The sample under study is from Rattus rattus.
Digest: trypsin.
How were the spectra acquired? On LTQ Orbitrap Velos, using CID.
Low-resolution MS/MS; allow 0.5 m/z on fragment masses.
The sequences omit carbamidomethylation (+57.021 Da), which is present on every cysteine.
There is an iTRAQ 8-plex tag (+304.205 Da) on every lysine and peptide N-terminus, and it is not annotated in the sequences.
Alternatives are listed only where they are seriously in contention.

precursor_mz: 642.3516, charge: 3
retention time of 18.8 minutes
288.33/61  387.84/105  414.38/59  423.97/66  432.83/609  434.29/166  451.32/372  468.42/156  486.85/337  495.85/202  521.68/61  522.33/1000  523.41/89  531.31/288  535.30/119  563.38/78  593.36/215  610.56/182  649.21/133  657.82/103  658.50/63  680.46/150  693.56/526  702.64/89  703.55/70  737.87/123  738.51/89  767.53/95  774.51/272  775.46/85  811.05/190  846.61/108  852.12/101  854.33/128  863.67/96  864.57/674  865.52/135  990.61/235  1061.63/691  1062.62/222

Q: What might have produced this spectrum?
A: ETPAASEAPSSAAK
Estimated probability: 99%
Lower-ranked matches: none found

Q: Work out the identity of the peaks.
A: b5(2+) = 387.84; y6(2+) = 432.83; b1 = 434.29; y1 = 451.32; y7(2+) = 468.42; b7-18(2+) = 486.85; b7(2+) = 495.85; y2 = 522.33; y2 13C = 523.41; b8(2+) = 531.31; b2 = 535.30; y3 = 593.36; b11-18(2+) = 657.82; y4 = 680.46; b12-18(2+) = 693.56; b12(2+) = 702.64; y5 = 767.53; b5 = 774.51; b5 13C = 775.46; y6-18 = 846.61; y6 = 864.57; y6 13C = 865.52; b7 = 990.61; b8 = 1061.63; b8 13C = 1062.62